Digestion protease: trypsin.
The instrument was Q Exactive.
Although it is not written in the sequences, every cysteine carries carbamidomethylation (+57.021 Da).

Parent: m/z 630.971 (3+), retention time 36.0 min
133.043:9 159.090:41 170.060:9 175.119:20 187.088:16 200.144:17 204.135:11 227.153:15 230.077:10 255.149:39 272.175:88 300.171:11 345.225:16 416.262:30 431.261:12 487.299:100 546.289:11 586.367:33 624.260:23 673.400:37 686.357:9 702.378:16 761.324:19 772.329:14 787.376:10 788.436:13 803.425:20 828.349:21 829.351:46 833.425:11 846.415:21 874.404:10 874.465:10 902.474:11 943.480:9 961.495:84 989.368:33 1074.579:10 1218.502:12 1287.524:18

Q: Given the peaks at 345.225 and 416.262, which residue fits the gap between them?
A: Measured gap 71.037 versus residue mass 71.037: a match to alanine (A).

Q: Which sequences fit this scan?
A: SDLRECLDNDSVAAGIR (99%)

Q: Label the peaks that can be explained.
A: 175.119 -> y1, 345.225 -> y3, 416.262 -> y4, 487.299 -> y5, 586.367 -> y6, 673.400 -> y7, 788.436 -> y8, 902.474 -> y9, 761.324 -> b6, 874.404 -> b7, 1218.502 -> b10, 1287.524 -> b11-18, 846.415 -> a7, 133.043 -> imm C(cam)
Likely interfering peptide: WISATGVDNIGK (2+), giving 204.135 -> y2, 300.171 -> b2, 431.261 -> y4, 546.289 -> y5, 702.378 -> y7, 803.425 -> y8, 874.465 -> y9, 961.495 -> y10, 1074.579 -> y11